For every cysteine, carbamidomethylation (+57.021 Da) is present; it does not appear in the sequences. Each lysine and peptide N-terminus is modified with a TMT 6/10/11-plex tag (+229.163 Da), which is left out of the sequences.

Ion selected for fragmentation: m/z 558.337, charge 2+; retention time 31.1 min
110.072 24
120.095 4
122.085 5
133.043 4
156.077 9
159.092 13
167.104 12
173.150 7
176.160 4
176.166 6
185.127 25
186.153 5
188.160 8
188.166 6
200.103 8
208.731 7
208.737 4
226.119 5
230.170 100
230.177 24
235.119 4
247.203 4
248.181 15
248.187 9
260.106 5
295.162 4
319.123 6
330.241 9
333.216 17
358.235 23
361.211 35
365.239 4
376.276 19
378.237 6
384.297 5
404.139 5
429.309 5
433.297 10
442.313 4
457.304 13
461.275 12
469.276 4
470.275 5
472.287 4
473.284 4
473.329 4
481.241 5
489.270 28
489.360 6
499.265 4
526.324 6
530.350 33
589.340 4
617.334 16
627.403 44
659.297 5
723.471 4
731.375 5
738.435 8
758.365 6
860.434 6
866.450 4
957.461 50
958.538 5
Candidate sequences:
#1 MAGGPPK, 0.50
#2 MAGPGPK, 0.20
Measured neutral mass: 1114.659 Da
Annotated peaks for the first candidate:
110.072 24 n/a
120.095 4 n/a
122.085 5 n/a
133.043 4 n/a
156.077 9 n/a
159.092 13 n/a
167.104 12 n/a
173.150 7 n/a
176.160 4 n/a
176.166 6 n/a
185.127 25 n/a
186.153 5 n/a
188.160 8 n/a
188.166 6 n/a
200.103 8 n/a
208.731 7 n/a
208.737 4 n/a
226.119 5 n/a
230.170 100 whole tag
230.177 24 n/a
235.119 4 n/a
247.203 4 n/a
248.181 15 n/a
248.187 9 n/a
260.106 5 n/a
295.162 4 n/a
319.123 6 n/a
330.241 9 n/a
333.216 17 a1
358.235 23 n/a
361.211 35 b1
365.239 4 n/a
376.276 19 y1
378.237 6 y6^2
384.297 5 n/a
404.139 5 n/a
429.309 5 n/a
433.297 10 n/a
442.313 4 n/a
457.304 13 n/a
461.275 12 a3
469.276 4 n/a
470.275 5 n/a
472.287 4 n/a
473.284 4 n/a
473.329 4 y2
481.241 5 n/a
489.270 28 b3
489.360 6 n/a
499.265 4 n/a
526.324 6 n/a
530.350 33 n/a
589.340 4 n/a
617.334 16 n/a
627.403 44 y4
659.297 5 n/a
723.471 4 n/a
731.375 5 n/a
738.435 8 y6-NH3
758.365 6 n/a
860.434 6 n/a
866.450 4 n/a
957.461 50 n/a
958.538 5 n/a

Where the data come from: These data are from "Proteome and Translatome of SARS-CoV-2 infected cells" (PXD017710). Derived from Homo sapiens. The protease used was trypsin. Peptides were fragmented with HCD and the spectra were recorded on Q Exactive HF.